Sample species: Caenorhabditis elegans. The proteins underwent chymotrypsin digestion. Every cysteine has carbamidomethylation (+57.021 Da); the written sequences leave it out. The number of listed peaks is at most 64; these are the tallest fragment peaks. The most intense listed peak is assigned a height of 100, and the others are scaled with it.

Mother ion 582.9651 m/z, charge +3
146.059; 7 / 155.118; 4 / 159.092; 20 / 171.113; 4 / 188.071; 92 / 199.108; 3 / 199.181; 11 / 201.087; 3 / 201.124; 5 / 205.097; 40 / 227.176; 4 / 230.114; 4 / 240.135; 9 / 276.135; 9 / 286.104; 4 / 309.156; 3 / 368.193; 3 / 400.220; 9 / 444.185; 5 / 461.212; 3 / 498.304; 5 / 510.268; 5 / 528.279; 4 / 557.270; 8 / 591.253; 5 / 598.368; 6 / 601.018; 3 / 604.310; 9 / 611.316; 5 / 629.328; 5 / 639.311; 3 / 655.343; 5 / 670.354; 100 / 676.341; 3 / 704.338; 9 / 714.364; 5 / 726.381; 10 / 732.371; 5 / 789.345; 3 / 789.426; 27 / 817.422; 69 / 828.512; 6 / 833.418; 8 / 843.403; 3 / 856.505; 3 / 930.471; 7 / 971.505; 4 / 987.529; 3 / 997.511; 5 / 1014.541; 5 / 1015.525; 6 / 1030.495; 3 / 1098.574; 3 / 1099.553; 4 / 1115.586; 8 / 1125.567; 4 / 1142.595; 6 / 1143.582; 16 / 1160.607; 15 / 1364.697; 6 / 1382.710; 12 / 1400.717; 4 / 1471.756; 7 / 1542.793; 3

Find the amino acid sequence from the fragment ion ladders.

The precursor is at m/z 582.9651, its charge is 3+, and its neutral mass is 1745.873 Da.

y series read C-terminus first; origin at water plus a proton (19.018):
y1 205.097: +186.079 = W
y2 276.135: +71.038 = A
y? 604.310: +328.175 = residues left unassigned
y? 732.371: +128.061 = Q
y? 833.418: +101.047 = T
y? 930.471: +97.053 = P
MH+ - last y ion: 816.41 = residues left unassigned

Stepping through the b ions from the N-terminus, beginning from a proton (1.007):
b2 227.176: +226.169 = a mass that would fit L/I + L/I
b4 498.304: +271.128 = maybe D + R; order not shown
b6 670.354: +172.050 = maybe D + G; order not shown
b7 817.422: +147.068 = F
b9 1015.525: +198.103 = maybe P + T; order not shown
b10 1143.582: +128.057 = Q
b12 1400.717: +257.135 = maybe A + W, or E + K, or R + T; order not shown
b13 1471.756: +71.039 = A
b14 1542.793: +71.037 = A
The last b ion falls 186.08 short of MH+ minus water, which corresponds to W

Sequence with mass gaps: [gap 226.169][gap 271.128][gap 172.050]FPTQ[gap 257.135]AAW.

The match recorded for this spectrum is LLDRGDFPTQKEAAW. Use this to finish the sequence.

LL accounts for the 226.169 gap (calc. 226.168).
DR accounts for the 271.128 gap (calc. 271.128).
GD accounts for the 172.050 gap (calc. 172.048).
KE accounts for the 257.135 gap (calc. 257.138).
The whole peptide comes to 1745.874 Da, against 1745.873 measured.

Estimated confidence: 99%
Fragment matches: 205.097 -> y1, 276.135 -> y2, 604.310 -> y5, 732.371 -> y6, 833.418 -> y7, 930.471 -> y8, 227.176 -> b2, 498.304 -> b4, 670.354 -> b6, 817.422 -> b7, 1015.525 -> b9, 1143.582 -> b10, 1400.717 -> b12, 1471.756 -> b13, 1542.793 -> b14, 714.364 -> y6-H2O, 997.511 -> b9-H2O, 1125.567 -> b10-H2O, 1382.710 -> b12-H2O, 199.181 -> a2, 789.426 -> a7, 987.529 -> a9, 1115.586 -> a10, 171.113 -> PT-CO internal, 199.108 -> PT internal, 201.087 -> EA internal, 230.114 -> TQ internal, 400.220 -> KEAA internal, 444.185 -> DRGD internal, 655.343 -> PTQKEA internal, 159.092 -> imm W